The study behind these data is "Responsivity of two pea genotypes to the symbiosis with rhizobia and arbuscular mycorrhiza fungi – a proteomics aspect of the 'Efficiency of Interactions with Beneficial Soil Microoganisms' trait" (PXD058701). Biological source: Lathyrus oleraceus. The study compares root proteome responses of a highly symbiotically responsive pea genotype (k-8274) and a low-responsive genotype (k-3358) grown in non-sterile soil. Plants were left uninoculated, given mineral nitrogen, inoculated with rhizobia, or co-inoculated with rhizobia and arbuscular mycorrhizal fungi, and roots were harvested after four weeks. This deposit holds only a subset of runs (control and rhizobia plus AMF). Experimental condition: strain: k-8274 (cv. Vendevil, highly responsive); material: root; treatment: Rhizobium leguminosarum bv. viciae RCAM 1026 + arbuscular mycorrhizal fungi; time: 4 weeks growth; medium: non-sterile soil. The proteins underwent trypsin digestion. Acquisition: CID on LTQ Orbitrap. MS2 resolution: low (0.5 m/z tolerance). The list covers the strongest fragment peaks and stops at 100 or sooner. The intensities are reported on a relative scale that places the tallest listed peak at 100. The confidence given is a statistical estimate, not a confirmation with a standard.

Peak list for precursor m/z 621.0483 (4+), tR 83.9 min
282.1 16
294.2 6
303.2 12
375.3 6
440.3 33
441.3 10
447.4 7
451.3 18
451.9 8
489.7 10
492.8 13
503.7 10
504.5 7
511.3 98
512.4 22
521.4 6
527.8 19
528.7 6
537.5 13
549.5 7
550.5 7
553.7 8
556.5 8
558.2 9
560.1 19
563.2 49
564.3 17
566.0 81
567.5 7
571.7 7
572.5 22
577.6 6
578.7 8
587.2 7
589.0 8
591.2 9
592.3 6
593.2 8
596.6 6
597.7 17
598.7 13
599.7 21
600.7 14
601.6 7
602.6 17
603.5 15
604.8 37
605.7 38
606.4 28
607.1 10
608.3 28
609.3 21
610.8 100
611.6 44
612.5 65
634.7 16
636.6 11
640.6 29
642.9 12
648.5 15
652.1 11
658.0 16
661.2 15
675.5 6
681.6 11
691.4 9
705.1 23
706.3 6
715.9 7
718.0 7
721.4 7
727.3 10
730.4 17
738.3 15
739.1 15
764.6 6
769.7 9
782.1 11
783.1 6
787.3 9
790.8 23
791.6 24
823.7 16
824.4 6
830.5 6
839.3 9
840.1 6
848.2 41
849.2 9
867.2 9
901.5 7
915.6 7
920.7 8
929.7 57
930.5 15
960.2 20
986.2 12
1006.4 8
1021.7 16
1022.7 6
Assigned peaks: b5(2+) = 282.1, b2 = 294.2, y2 = 303.2, b6(2+) = 375.3, y3 = 440.3, y3+i = 441.3, b9(2+) = 503.7, y4 = 511.3, y4+i = 512.4, b5 = 563.2, b5+i = 564.3, b15(3+) = 566.0, y10(2+) = 605.7, b11(2+) = 636.6, b12(2+) = 705.1, y12(2+) = 738.3, y6 = 787.3, b14(2+) = 790.8, y14(2+) = 823.7, b15(2+) = 848.2, y15(2+) = 867.2, y7 = 901.5, b16(2+) = 929.7, y16(2+) = 960.2, b17(2+) = 986.2, b9 = 1006.4, b18(2+) = 1021.7
Peptide matches: {"HRGPDWSGLHQHGDNYLAHQR": 0.99}
Modifications: none
Precursor error: +1.9 ppm
Explained intensity: 39%
Observed mass: 2480.164 Da
Order taken from the database: H1-R2, G3-D5, G8-L9, H10-Q11, G13-D14, Q20-R21